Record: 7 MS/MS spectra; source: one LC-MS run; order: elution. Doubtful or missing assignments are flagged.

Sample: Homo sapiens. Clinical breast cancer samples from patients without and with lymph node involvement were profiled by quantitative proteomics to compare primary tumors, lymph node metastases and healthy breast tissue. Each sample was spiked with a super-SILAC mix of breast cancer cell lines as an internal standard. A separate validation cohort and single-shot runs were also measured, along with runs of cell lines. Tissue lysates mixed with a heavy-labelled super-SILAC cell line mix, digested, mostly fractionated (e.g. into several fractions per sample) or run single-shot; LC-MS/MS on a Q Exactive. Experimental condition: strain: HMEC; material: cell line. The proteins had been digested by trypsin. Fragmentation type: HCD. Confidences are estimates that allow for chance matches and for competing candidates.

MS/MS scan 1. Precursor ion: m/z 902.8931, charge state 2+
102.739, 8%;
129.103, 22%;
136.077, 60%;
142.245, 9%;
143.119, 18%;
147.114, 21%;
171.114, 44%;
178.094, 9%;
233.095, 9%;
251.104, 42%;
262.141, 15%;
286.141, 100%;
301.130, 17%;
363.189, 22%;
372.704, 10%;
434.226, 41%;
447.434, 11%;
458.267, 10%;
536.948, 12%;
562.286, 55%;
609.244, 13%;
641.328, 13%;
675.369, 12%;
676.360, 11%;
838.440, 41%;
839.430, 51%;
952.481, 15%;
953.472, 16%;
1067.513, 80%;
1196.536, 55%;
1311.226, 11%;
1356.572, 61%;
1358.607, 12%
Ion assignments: 147.114: y1, 262.141: y2, 363.189: y3, 434.226: y4, 562.286: y5, 675.369: y6, 838.440: y7, 953.472: y8, 1067.513: y9, 1196.536: y10, 1356.572: y11, 171.114: b2, 286.141: b3, 609.244: b5, 129.103: y1-H2O, 143.119: a2, 136.077: immonium Y
Proposed peptide: VADYC[Carbamidomethyl]ENN[Deamidated]YIQATDK
Confidence in the match: 55%
Other contenders: VADYC[Carbamidomethyl]EN[Deamidated]NYIQATDK (45%)
Species: Homo sapiens; Neutral mass: 1803.772 Da

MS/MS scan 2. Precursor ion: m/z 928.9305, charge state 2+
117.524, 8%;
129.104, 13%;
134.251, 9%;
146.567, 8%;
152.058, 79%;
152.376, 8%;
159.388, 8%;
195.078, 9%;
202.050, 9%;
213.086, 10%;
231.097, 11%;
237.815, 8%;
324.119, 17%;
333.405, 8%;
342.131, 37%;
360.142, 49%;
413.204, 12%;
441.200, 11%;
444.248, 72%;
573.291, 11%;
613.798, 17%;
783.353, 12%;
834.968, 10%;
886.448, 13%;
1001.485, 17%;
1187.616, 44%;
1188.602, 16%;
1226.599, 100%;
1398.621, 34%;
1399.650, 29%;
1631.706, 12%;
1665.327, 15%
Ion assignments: 444.248: y4, 573.291: y5, 886.448: y8, 1001.485: y9, 1226.599: y12, 613.798: y12(2+), 1398.621: y14, 231.097: b2, 360.142: b3, 129.104: y1-H2O, 213.086: b2-H2O, 342.131: b3-H2O, 441.200: b4-H2O
Proposed peptide: ETEVGDPAGN[Deamidated]ELAEPEAK
Confidence in the match: 90%
Theoretical neutral mass: 1855.8323 Da; Matched intensity: 55%; Species: Homo sapiens; Neutral mass: 1855.846 Da

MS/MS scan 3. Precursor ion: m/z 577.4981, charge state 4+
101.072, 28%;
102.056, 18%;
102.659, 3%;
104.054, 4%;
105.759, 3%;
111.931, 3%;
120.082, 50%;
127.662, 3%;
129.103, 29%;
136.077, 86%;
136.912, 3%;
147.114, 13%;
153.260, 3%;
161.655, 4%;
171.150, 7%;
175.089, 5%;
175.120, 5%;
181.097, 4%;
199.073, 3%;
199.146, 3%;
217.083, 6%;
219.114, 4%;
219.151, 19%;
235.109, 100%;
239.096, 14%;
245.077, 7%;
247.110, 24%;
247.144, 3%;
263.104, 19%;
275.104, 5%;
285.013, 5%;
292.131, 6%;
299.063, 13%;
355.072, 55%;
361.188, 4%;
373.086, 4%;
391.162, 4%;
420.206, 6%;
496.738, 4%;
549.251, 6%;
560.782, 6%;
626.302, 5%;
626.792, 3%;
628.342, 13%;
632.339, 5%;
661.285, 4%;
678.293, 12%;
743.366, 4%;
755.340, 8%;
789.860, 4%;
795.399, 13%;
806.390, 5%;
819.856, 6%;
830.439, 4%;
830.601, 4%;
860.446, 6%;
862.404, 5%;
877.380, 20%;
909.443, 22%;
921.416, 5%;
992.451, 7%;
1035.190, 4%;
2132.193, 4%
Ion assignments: 175.120: y1, 420.206: y3, 549.251: y4, 678.293: y5, 806.390: y6, 921.416: y7, 992.451: y8, 496.738: y8(2+), 560.782: y9(2+), 626.302: y10(2+), 755.340: y12(2+), 819.856: y13(2+), 877.380: y14(2+), 263.104: b2, 391.162: b3, 235.109: a2, 217.083: internal-N[Deamidated]E-CO, 245.077: internal-N[Deamidated]E, 292.131: internal-QY, 101.072: immonium Q, 102.056: immonium E, 104.054: immonium M, 120.082: immonium F, 136.077: immonium Y
Proposed peptide: DFQYN[Deamidated]EEEMKADKEEMNR
Confidence in the match: 99%
Theoretical neutral mass: 2305.9467 Da; Matched intensity: 56%; Species: Homo sapiens; Neutral mass: 2305.963 Da

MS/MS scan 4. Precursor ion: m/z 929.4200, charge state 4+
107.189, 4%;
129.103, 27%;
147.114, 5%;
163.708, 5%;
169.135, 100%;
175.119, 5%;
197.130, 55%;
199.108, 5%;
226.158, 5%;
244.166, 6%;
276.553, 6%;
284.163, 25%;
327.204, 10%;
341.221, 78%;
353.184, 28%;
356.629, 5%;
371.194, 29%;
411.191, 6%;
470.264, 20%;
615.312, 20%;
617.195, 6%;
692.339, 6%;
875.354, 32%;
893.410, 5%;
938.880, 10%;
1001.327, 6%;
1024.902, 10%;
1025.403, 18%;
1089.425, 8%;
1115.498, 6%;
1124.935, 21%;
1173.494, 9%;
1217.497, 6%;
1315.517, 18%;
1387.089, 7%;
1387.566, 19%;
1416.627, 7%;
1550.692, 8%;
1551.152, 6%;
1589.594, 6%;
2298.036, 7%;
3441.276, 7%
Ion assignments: 147.114: y1, 244.166: y2, 341.221: y3, 470.264: y4, 1315.517: y12, 938.880: y17(2+), 1024.902: y19(2+), 1089.425: y20(2+), 1124.935: y21(2+), 1217.497: y23(2+), 1387.089: y26(2+), 197.130: b2, 284.163: b3, 371.194: b4, 615.312: b6, 129.103: y1-H2O, 226.158: y2-H2O, 353.184: b4-H2O, 169.135: a2, 199.108: internal-PT, 327.204: internal-PTK, 1025.403: y19(2+) 13C
Proposed peptide: PVSSPFPTKPLEGQAEGDSGEC[Carbamidomethyl]KGGDEEENDEPPK picked at isotope +1
Confidence in the match: 80%
Other contenders: PVSSPFPTKPLEGQ[Deamidated]AEGDSGEC[Carbamidomethyl]KGGDEEENDEPPK (5%)
Species: Homo sapiens; Neutral mass: 3713.651 Da (M+1 peak)

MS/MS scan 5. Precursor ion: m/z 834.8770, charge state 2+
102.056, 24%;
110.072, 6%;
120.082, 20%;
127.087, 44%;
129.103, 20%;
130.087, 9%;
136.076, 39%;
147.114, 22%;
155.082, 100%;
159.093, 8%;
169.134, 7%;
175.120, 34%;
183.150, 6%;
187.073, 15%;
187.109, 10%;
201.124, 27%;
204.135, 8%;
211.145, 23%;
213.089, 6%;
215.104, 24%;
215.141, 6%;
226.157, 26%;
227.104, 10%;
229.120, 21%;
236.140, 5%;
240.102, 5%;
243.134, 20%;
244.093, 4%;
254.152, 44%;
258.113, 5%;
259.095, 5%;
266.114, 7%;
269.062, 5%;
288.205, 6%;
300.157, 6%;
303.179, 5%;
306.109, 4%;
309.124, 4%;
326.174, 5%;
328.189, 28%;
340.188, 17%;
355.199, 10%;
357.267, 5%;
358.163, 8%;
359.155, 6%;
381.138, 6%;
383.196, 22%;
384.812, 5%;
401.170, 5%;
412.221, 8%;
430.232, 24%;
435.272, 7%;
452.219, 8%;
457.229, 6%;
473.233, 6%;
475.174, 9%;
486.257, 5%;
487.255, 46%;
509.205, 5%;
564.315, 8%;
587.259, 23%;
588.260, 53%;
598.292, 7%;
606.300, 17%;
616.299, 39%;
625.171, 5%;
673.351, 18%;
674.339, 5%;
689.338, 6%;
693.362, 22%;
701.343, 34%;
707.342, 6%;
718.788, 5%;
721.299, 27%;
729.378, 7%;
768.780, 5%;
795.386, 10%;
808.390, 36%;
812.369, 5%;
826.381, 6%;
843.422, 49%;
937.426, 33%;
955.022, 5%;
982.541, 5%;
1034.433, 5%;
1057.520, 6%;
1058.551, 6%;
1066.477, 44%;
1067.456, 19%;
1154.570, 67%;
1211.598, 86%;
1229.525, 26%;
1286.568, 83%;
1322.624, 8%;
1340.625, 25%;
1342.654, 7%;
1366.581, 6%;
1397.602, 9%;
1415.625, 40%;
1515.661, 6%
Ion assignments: 175.120: y1, 288.205: y2, 435.272: y3, 564.315: y4, 693.362: y5, 808.390: y6, 937.426: y7, 1066.477: y8, 1286.568: y10, 1415.625: y11, 155.082: b2, 254.152: b3, 383.196: b4, 1397.602: y11-H2O, 236.140: b3-H2O, 127.087: a2, 226.157: a3, 355.199: a4, 326.174: internal-PVE, 102.056: immonium E, 120.082: immonium F, 136.076: immonium Y
Proposed peptide: GPVEGYEEN[Deamidated]EEFLR
Confidence in the match: 99%
Theoretical neutral mass: 1667.7315 Da; Matched intensity: 37%; Species: Homo sapiens; Neutral mass: 1667.739 Da

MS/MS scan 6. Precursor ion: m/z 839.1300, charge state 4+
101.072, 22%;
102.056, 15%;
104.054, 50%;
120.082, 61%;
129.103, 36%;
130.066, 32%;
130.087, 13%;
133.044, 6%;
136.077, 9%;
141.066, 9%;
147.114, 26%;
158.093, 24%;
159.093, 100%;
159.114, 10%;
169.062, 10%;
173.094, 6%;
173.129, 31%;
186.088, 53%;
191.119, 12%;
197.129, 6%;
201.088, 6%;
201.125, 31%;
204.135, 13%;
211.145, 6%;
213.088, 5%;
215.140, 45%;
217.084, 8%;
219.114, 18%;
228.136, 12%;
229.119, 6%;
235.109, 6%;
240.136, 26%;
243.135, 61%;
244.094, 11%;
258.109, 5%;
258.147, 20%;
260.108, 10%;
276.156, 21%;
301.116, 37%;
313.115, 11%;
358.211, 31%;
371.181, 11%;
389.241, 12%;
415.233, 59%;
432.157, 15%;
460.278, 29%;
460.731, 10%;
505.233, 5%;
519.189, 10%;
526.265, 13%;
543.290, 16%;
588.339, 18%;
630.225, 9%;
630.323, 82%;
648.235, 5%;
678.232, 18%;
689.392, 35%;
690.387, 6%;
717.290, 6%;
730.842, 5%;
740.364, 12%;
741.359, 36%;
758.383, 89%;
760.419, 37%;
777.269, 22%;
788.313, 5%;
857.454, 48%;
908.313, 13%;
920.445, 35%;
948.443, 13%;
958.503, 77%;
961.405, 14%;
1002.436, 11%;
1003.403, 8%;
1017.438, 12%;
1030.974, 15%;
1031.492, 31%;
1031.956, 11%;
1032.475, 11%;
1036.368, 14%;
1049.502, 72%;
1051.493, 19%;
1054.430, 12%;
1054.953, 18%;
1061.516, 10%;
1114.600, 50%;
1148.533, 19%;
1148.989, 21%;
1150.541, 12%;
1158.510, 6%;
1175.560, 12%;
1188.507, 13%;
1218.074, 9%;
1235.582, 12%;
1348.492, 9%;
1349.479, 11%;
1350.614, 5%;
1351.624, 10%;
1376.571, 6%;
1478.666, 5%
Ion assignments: 147.114: y1, 204.135: y2, 358.211: y4, 415.233: y5, 543.290: y6, 630.323: y7, 758.383: y8, 857.454: y9, 958.503: y10, 1114.600: y12, 243.135: b2, 505.233: b4, 129.103: y1-H2O, 130.087: y1-NH3, 526.265: y6-NH3, 741.359: y8-NH3, 371.181: y8-NH3(2+), 788.313: b7-H2O, 215.140: a2, 158.093: internal-QG-CO, 173.129: internal-VT-CO, 186.088: internal-QG, 201.125: internal-VT, 213.088: internal-DP, 217.084: internal-SE, 228.136: internal-VQ, 240.136: internal-KE-H2O, 244.094: internal-DQ, 258.147: internal-KE, 101.072: immonium Q, 102.056: immonium E, 104.054: immonium M, 120.082: immonium F, 159.093: immonium W
Proposed peptide: IEFDN[Deamidated]DADPTSESKEDQWMGVTVQSQGPGGK
Confidence in the match: 45%
Other contenders: IEFDNDADPTSESKEDQWMGVTVQSQGPGGK picked at isotope +1 (25%); IEFDNDADPTSESKEDQ[Deamidated]WMGVTVQSQGPGGK (15%)
Species: Homo sapiens; Neutral mass: 3352.491 Da

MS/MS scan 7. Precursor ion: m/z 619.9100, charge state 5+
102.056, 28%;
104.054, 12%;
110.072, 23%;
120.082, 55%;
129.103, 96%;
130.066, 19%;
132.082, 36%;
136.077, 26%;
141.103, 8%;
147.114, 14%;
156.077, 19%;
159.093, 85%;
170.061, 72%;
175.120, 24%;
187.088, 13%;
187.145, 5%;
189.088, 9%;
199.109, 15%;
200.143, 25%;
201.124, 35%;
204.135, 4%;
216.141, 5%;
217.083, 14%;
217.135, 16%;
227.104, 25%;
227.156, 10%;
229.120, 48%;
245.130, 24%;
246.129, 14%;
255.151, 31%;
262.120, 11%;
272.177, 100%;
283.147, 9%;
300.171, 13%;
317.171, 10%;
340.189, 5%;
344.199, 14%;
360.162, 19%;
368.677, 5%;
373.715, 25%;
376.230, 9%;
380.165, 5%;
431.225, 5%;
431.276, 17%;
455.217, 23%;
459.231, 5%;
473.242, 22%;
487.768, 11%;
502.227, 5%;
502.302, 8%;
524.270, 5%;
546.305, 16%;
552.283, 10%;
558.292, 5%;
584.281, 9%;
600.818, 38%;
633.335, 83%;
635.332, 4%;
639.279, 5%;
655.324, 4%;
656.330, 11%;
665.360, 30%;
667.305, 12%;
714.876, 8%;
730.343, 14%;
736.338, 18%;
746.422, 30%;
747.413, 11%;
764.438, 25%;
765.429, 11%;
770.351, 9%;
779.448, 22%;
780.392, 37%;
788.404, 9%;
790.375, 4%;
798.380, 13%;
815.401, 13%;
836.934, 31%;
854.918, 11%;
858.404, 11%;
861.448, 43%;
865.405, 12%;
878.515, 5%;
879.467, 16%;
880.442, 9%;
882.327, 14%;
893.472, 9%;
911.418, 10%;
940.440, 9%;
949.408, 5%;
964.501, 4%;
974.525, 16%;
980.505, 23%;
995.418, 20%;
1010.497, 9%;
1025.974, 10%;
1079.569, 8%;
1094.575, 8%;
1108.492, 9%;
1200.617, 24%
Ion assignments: 175.120: y1, 431.276: y3, 216.141: y3(2+), 546.305: y4, 633.335: y5, 317.171: y5(2+), 746.422: y6, 373.715: y6(2+), 861.448: y7, 431.225: y7(2+), 974.525: y8, 487.768: y8(2+), 552.283: y9(2+), 1200.617: y10, 600.818: y10(2+), 714.876: y12(2+), 788.404: y13(2+), 836.934: y14(2+), 558.292: y14(3+), 1079.569: y18(2+), 300.171: b2, 656.330: y11-H2O(2+), 639.279: b11-H2O(2+), 272.177: a2, 340.189: internal-PEL, 344.199: internal-PFV, 455.217: internal-VEPE, 473.242: internal-PFVE, 102.056: immonium E, 110.072: immonium H, 120.082: immonium F, 159.093: immonium W
Proposed peptide: WIN[Deamidated]AGHEEDELKPFVEPELDISDQKR
Confidence in the match: 65%
Other contenders: WINAGHEEDELKPFVEPELDISDQKR picked at isotope +1 (30%)
Species: Homo sapiens; Neutral mass: 3094.514 Da